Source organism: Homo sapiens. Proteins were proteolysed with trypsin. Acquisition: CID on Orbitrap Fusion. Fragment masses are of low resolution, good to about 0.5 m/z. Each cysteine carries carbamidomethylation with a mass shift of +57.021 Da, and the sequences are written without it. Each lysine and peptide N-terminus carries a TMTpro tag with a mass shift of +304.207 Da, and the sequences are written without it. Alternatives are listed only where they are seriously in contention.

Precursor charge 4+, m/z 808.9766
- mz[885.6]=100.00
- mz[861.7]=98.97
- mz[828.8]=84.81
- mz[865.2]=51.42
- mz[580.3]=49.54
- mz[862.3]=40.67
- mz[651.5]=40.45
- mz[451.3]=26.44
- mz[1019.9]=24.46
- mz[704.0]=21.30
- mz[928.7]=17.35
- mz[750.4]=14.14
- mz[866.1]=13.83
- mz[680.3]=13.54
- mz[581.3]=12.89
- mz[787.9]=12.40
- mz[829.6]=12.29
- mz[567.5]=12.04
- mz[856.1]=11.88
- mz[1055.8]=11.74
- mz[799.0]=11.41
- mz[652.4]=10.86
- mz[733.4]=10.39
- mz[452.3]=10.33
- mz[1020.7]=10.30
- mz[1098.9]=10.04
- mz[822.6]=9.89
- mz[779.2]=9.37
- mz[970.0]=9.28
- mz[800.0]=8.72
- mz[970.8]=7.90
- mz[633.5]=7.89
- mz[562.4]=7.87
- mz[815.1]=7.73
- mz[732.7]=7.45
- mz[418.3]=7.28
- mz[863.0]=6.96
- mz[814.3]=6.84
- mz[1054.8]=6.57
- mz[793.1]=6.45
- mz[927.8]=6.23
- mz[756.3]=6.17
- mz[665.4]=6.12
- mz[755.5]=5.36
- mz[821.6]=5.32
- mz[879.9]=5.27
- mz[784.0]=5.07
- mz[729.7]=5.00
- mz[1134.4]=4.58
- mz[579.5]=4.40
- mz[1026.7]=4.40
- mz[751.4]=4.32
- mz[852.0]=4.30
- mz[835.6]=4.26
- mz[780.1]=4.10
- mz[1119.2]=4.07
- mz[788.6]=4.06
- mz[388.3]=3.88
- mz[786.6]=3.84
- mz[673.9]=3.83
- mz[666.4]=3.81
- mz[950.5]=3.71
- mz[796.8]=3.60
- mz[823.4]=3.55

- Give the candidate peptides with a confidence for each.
  LPEGKPVQVATPIVASSEAVAEK, probability 99%

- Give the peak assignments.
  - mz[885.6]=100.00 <unassigned>
- mz[861.7]=98.97 <unassigned>
- mz[828.8]=84.81 <unassigned>
- mz[865.2]=51.42 <b11++>
- mz[580.3]=49.54 <y2>
- mz[862.3]=40.67 <unassigned>
- mz[651.5]=40.45 <y3>
- mz[451.3]=26.44 <y1>
- mz[1019.9]=24.46 <b14++>
- mz[704.0]=21.30 <unassigned>
- mz[928.7]=17.35 <unassigned>
- mz[750.4]=14.14 <y4>
- mz[866.1]=13.83 <unassigned>
- mz[680.3]=13.54 <unassigned>
- mz[581.3]=12.89 <y2 isotope>
- mz[787.9]=12.40 <unassigned>
- mz[829.6]=12.29 <unassigned>
- mz[567.5]=12.04 <b5++>
- mz[856.1]=11.88 <b11-H2O++>
- mz[1055.8]=11.74 <unassigned>
- mz[799.0]=11.41 <unassigned>
- mz[652.4]=10.86 <y3 isotope>
- mz[733.4]=10.39 <y4-NH3>
- mz[452.3]=10.33 <y1 isotope>
- mz[1020.7]=10.30 <unassigned>
- mz[1098.9]=10.04 <b16++>
- mz[822.6]=9.89 <unassigned>
- mz[779.2]=9.37 <b9++>
- mz[970.0]=9.28 <b13++>
- mz[800.0]=8.72 <unassigned>
- mz[970.8]=7.90 <unassigned>
- mz[633.5]=7.89 <unassigned>
- mz[562.4]=7.87 <y2-H2O>
- mz[815.1]=7.73 <unassigned>
- mz[732.7]=7.45 <unassigned>
- mz[418.3]=7.28 <b1>
- mz[863.0]=6.96 <unassigned>
- mz[814.3]=6.84 <unassigned>
- mz[1054.8]=6.57 <unassigned>
- mz[793.1]=6.45 <unassigned>
- mz[927.8]=6.23 <unassigned>
- mz[756.3]=6.17 <unassigned>
- mz[665.4]=6.12 <unassigned>
- mz[755.5]=5.36 <unassigned>
- mz[821.6]=5.32 <y5>
- mz[879.9]=5.27 <unassigned>
- mz[784.0]=5.07 <unassigned>
- mz[729.7]=5.00 <unassigned>
- mz[1134.4]=4.58 <unassigned>
- mz[579.5]=4.40 <unassigned>
- mz[1026.7]=4.40 <unassigned>
- mz[751.4]=4.32 <y4 isotope>
- mz[852.0]=4.30 <unassigned>
- mz[835.6]=4.26 <unassigned>
- mz[780.1]=4.10 <unassigned>
- mz[1119.2]=4.07 <unassigned>
- mz[788.6]=4.06 <unassigned>
- mz[388.3]=3.88 <unassigned>
- mz[786.6]=3.84 <unassigned>
- mz[673.9]=3.83 <unassigned>
- mz[666.4]=3.81 <unassigned>
- mz[950.5]=3.71 <y6>
- mz[796.8]=3.60 <unassigned>
- mz[823.4]=3.55 <unassigned>

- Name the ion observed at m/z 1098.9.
  Ion b16++ is the peak at m/z 1098.9: the first 16 residues (LPEGKPVQVATPIVAS), charge 2+.

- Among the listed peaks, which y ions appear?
  y1, y2, y3, y4, y5 and y6.

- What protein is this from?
  Rab11 family-interacting protein 5 (RAB11FIP5, Q9BXF6), residues 428 to 450.